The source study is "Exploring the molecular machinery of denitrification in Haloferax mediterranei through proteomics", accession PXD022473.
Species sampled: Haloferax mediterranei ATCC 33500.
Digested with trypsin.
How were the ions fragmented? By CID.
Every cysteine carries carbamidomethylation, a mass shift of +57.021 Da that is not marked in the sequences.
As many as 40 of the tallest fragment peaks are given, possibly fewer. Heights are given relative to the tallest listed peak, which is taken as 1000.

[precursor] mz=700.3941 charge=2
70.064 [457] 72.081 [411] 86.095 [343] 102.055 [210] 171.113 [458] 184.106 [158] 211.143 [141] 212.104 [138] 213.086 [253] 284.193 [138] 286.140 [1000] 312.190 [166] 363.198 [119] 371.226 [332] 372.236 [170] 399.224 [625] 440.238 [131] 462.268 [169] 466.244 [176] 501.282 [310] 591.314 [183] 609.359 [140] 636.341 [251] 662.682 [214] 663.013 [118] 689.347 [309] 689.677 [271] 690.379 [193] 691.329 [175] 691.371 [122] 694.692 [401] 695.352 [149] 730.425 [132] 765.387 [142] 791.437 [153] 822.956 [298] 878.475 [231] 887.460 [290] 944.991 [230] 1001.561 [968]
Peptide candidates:
1. VADLPLTVESVTR | 0.98
Modified residues: none | Formula: C61H106N16O21 | Share of listed intensity explained: 56% | Backbone bonds with an ion: 7 of 12 | Protein: Enolase (HFX_2343, I3R720) | Protein positions: 7-19 | Species: Haloferax mediterranei | Precursor neutral mass: 1398.774 Da | Residues whose order the peaks leave open: V1-A2, P5-L6, S10-R13
Peak labels:
70.064,P immonium
72.081,V immonium
86.095,L/I immonium
102.055,E immonium
171.113,b2
211.143,int(LP)
286.140,b3
312.190,int(PLT)
371.226,a4
399.224,b4
462.268,y4
501.282,y9++
591.314,y5
609.359,b6
690.379,y6
1001.561,y9